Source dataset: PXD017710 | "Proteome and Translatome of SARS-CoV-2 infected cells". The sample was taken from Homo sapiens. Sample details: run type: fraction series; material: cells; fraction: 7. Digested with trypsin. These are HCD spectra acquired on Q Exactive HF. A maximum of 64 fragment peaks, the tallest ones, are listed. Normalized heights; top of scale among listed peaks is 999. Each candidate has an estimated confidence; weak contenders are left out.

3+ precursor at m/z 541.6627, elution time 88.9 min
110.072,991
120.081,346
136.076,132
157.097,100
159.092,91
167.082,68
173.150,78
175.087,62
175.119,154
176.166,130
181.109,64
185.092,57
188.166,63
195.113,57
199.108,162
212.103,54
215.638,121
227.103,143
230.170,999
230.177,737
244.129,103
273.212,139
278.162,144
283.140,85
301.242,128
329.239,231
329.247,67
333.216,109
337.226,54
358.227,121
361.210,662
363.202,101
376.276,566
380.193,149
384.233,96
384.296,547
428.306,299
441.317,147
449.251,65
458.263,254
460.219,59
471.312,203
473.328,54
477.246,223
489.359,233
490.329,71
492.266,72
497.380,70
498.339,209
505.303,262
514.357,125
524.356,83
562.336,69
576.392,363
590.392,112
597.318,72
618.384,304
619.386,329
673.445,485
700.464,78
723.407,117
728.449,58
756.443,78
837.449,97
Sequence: [TMT6plex]-MPPPANLPSLK[TMT6plex] (99%)
Modifications: a TMT 6/10/11-plex tag on the N-terminus and a TMT 6/10/11-plex tag on K11
Molecular formula: C69[13C]8H129N15[15N]2O18S
Calculated monoisotopic mass: 1621.9631 Da
Share of listed intensity explained: 36%
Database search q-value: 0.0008
Residues the ladder does not order: P3-A5
Peak labels:
110.072,991 [?]
120.081,346 [?]
136.076,132 [?]
157.097,100 [?]
159.092,91 [?]
167.082,68 [?]
173.150,78 [?]
175.087,62 [?]
175.119,154 [?]
176.166,130 [?]
181.109,64 [?]
185.092,57 [?]
188.166,63 [?]
195.113,57 [?]
199.108,162 [?]
212.103,54 [?]
215.638,121 [?]
227.103,143 [?]
230.170,999 [tag ion]
230.177,737 [?]
244.129,103 [?]
273.212,139 [?]
278.162,144 [?]
283.140,85 [internal-PAN]
301.242,128 [?]
329.239,231 [?]
329.247,67 [?]
333.216,109 [a1]
337.226,54 [y4 2+]
358.227,121 [?]
361.210,662 [b1]
363.202,101 [internal-PPPA]
376.276,566 [y1]
380.193,149 [internal-PPAN]
384.233,96 [?]
384.296,547 [?]
428.306,299 [?]
441.317,147 [?]
449.251,65 [?]
458.263,254 [b2]
460.219,59 [?]
471.312,203 [?]
473.328,54 [?]
477.246,223 [internal-PPPAN]
489.359,233 [y2]
490.329,71 [?]
492.266,72 [?]
497.380,70 [?]
498.339,209 [?]
505.303,262 [?]
514.357,125 [?]
524.356,83 [?]
562.336,69 [?]
576.392,363 [y3]
590.392,112 [?]
597.318,72 [?]
618.384,304 [?]
619.386,329 [?]
673.445,485 [y4]
700.464,78 [?]
723.407,117 [b5]
728.449,58 [?]
756.443,78 [?]
837.449,97 [b6]